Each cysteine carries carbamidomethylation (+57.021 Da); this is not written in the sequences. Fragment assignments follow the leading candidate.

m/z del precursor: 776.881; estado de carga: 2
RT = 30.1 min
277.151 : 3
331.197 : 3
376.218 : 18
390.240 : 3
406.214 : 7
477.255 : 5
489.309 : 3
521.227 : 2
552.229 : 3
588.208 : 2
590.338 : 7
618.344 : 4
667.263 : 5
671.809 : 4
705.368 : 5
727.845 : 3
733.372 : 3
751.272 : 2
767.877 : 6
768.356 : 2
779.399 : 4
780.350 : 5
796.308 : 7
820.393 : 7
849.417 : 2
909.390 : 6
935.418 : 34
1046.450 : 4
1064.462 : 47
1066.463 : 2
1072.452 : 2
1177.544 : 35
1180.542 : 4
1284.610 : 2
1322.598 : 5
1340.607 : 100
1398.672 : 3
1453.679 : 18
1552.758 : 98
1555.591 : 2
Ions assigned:
406.214,y3
477.255,y4
590.338,y5
705.368,y6
820.393,y7
935.418,y8
1064.462,y9
1177.544,y10
1340.607,y11
1453.679,y12
376.218,b3
489.309,b4
618.344,b5
733.372,b6
1284.610,b11
1046.450,y9-H2O
1322.598,y11-H2O
767.877,precursor-H2O++
1552.758,precursor
277.151,int(LY)
390.240,int(LYL)
Candidate: VLYLEDDDIAHIH
ID confidence: very strong, 99%
Modifications: none | Molecular formula: C70H105N17O23 | Calculated monoisotopic mass: 1551.7569 Da | Cleavages seen: 11 of 12 | Protein: glutamine--fructose-6-phosphate transaminase (isomerizing) (PDIGIT_LOCUS15211, A0A9W4UTY2) | Position in protein: 284-296 | Protein's organism: Periconia digitata | Observed mass: 1551.747 Da | Peptide ends: one end was not made by the enzyme

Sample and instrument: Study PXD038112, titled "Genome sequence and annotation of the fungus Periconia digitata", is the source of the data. The sample comes from Periconia digitata. Sample conditions: strain: Y3 (CNCM I-4278); material: mycelium. Digestion: trypsin. The mass spectrometer was timsTOF Pro.